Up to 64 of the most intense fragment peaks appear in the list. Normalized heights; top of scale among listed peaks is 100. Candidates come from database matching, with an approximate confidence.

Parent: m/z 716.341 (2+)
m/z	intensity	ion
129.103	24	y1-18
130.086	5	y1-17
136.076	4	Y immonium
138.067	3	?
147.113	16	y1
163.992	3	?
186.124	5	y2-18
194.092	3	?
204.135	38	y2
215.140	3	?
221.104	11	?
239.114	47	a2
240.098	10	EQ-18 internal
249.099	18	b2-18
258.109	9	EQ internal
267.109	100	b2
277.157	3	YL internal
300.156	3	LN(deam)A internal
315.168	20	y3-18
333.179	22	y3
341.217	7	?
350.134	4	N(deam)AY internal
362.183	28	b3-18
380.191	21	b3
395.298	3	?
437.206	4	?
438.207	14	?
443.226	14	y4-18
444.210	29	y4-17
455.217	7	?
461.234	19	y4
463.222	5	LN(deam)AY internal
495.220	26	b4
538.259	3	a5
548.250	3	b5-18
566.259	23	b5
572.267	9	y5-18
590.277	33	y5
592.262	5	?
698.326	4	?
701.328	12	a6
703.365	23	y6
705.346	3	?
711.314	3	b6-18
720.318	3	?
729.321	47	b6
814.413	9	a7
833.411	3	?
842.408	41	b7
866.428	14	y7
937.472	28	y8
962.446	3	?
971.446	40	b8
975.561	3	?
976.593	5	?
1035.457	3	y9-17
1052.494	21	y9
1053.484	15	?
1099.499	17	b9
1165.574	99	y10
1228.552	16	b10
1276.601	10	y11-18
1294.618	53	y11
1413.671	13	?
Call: HELN(deam)AYLEQEGK
Posterior probability: 0.99
Modifications: deamidation on N4 | Calculated monoisotopic mass: 1430.6678 Da | Organism: Trichoplusia ni | Measured neutral mass: 1430.667 Da

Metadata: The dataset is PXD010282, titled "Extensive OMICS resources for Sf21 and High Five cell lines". The study's record names Spodoptera frugiperda and Trichoplusia ni. Experimental condition: strain: High Five; material: cells; extract: tryptic peptides, high pH reversed-phase prefractionated; method: MaxQuant Andromeda peak list, HCD FTMS. The peptides come from proteins digested with trypsin. Note that fragments of known charge are reported as if singly charged.